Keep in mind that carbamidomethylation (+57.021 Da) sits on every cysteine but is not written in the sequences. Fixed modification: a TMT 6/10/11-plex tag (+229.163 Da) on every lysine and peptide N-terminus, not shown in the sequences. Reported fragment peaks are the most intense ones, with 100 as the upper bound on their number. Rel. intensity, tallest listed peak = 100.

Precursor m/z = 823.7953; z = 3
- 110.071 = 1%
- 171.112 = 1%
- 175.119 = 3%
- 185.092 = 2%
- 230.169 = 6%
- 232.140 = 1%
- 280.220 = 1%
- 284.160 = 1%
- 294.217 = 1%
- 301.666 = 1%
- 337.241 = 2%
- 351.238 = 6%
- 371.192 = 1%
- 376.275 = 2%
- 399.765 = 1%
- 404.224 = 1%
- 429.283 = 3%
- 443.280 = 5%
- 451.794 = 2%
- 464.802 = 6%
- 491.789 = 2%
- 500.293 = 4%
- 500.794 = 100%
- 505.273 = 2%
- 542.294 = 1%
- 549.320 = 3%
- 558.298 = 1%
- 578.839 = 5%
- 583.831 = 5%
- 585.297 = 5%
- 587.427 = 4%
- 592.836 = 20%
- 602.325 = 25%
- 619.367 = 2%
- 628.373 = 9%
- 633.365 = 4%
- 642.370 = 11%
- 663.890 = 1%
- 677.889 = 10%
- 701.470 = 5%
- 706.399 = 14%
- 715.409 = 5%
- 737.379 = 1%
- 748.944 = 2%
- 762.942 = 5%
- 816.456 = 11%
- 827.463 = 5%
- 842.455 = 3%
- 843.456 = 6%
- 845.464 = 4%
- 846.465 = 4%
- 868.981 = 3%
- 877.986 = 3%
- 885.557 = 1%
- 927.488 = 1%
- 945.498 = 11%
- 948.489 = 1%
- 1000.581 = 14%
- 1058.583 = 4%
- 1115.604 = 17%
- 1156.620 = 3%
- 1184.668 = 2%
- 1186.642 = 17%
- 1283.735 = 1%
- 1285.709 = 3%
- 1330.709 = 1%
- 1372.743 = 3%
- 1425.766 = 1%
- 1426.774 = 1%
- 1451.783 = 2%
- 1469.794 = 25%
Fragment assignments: 175.119 y1; 232.140 y2; 404.224 y4; 505.273 y5; 602.325 y6; 301.666 y6++; 715.409 y7; 816.456 y8; 945.498 y9; 1058.583 y10; 1115.604 y11; 1186.642 y12; 1285.709 y13; 1372.743 y14; 1469.794 y15; 587.427 b1; 294.217 b1++; 701.470 b2; 351.238 b2++; 399.765 b3++; 885.557 b4; 443.280 b4++; 1000.581 b5; 500.794 b5++; 549.320 b6++; 1184.668 b7; 592.836 b7++; 1283.735 b8; 642.370 b8++; 677.889 b9++; 706.399 b10++; 762.942 b11++; 827.463 b12++; 877.986 b13++; 585.297 y6-NH3; 927.488 y9-H2O; 1451.783 y15-H2O; 491.789 b5-H2O++; 583.831 b7-H2O++; 633.365 b8-H2O++; 868.981 b13-H2O++; 171.112 internal VA; 185.092 internal PS; 284.160 internal PSV; 371.192 internal AGLE; 230.169 intact tag
Peptide: KNPSDPSVAGLETIPTATGR, 99%
Modifications: only the fixed ones; Monoisotopic mass: 2468.3640 Da; Precursor mass error: +0.0 ppm; Intensity explained: 84%; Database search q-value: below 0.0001; Protein match: Delta(14)-sterol reductase TM7SF2 (Tm7sf2, Q71KT5); Position in protein: 316-335; Taxon: Mus musculus; Residues whose order the peaks leave open: A17-T18

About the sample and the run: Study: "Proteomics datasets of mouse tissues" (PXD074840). Organism: Mus musculus. Experimental condition: strain: C57BL/6N; sex: male and female mixed in TMT set. The digest was prepared with trypsin. Spectra from Orbitrap Exploris 240, fragmentation method HCD.